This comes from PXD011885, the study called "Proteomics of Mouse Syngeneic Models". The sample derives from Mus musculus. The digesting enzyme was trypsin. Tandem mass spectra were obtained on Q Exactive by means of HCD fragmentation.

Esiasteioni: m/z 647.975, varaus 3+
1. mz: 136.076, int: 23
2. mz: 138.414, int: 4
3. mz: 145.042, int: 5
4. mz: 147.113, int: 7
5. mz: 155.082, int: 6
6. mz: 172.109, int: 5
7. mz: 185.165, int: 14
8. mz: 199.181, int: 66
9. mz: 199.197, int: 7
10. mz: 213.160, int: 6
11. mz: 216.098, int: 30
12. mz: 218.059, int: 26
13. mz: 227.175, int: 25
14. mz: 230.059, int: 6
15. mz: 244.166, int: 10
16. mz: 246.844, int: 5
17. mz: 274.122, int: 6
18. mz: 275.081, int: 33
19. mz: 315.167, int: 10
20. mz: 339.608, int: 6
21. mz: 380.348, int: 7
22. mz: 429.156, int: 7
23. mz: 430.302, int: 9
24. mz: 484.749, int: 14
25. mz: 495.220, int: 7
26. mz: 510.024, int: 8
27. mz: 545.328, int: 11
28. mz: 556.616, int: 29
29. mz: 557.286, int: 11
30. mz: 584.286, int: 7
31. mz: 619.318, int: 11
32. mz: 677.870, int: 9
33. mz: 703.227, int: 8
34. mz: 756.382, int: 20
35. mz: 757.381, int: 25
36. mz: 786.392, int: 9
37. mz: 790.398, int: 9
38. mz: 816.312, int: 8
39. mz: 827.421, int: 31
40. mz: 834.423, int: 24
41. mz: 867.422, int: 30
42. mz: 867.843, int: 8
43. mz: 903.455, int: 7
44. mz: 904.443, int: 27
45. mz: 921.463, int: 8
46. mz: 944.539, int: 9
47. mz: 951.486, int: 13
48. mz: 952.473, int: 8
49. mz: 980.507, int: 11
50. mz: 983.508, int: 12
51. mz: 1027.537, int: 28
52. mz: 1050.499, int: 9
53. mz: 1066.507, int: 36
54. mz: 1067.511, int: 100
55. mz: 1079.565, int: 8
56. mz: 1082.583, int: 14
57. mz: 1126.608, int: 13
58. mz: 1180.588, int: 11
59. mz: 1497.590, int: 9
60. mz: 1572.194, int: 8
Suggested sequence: C[Carbamidomethyl]GGPGC[Carbamidomethyl]GGLVTVAHSAWQK
Confidence in the match: 0.99
Modifications: carbamidomethylation on C1 and carbamidomethylation on C6
Theoretical neutral mass: 1940.8985 Da
Matched intensity: 29%
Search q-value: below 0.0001
Protein match: Laminin subunit beta-1 (Lamb1, P02469)
Position in protein: 1425-1443
Organism: Mus musculus
Ions assigned: 147.113 = y1, 218.059 = b2, 275.081 = b3, 429.156 = b5, 556.616 = y16 3+, 619.318 = y5, 703.227 = b8, 756.382 = y6, 757.381 = y14 2+, 816.312 = b9, 827.421 = y7, 834.423 = y16 2+, 1027.537 = y9, 1126.608 = y10